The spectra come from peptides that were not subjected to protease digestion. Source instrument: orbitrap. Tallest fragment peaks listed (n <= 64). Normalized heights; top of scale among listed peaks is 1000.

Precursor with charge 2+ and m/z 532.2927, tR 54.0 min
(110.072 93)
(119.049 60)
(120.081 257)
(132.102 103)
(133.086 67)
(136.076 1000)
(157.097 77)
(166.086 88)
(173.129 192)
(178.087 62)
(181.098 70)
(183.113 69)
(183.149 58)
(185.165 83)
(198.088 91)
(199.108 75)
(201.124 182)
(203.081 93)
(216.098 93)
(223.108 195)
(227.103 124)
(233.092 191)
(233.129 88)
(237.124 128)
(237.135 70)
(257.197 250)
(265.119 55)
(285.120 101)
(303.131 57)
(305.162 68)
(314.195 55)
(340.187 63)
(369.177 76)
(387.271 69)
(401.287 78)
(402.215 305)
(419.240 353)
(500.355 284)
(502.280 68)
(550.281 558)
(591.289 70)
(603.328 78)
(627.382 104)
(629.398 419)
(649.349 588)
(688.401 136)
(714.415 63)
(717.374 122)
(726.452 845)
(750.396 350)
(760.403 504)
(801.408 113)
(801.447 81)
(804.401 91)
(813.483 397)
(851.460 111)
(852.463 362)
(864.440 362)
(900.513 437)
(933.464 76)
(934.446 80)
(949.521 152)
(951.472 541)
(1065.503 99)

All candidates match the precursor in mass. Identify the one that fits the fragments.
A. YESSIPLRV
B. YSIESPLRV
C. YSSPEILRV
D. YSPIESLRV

C, i.e. YSSPEILRV. Ion matches (b and y): 2 for A, 3 for B, 6 for C and 3 for D.

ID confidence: confident
Explained peaks: 136.08 Imm-Y | 726.45 y6 | 900.51 y8 | 629.40 y5 | 813.48 y7 | 500.36 y4 | 223.11 a2 | 233.09 b2-H2O | 387.27 y3 | 340.19 int PEI